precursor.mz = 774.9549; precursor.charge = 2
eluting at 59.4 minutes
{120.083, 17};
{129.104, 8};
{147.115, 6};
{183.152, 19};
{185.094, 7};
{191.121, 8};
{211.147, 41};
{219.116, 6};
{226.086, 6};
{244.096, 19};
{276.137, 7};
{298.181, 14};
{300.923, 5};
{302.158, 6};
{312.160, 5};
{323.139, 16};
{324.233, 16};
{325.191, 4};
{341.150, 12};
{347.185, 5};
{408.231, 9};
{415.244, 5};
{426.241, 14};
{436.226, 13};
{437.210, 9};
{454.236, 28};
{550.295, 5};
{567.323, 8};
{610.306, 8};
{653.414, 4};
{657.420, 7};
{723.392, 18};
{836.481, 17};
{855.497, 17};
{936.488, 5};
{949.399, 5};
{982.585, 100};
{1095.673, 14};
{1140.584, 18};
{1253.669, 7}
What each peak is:
982.585 y8
211.147 int(PL)
454.236 b4
183.152 int(PL-CO)
244.096 b2
723.392 int(PLDFHL)
120.083 immonium F
323.139 b3-H2O
324.233 int(PLI)
426.241 a4
1095.673 y9
436.226 b4-H2O
341.150 b3
437.210 b4-NH3
129.104 y1-H2O
610.306 int(PLDFH)
567.323 b5
657.420 y5
226.086 b2-H2O
147.115 y1
550.295 b5-NH3
325.191 int(NPL)
653.414 y11²⁺
Top hit: ENPLIPLDFHLIK (prob. 99%)
Error: +15.5 ppm; Cleavages seen: 6 of 12; Residues the ladder does not order: E1-N2, P6-D8, F9-I12
Another precursor seems to contribute: SPLLGFNFVTDNVK, charge 2, m/z 775.92; its peaks: b2 185.094, b3 298.181, y8 936.488, y10 1140.584, y11 1253.669

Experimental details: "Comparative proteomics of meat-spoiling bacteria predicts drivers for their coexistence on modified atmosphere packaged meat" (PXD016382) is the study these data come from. The sample: material: bacterial cells; medium: meat simulation medium; time: exponential growth phase. The digestion used trypsin. Precursors were fragmented using HCD; instrument: Q Exactive HF-X.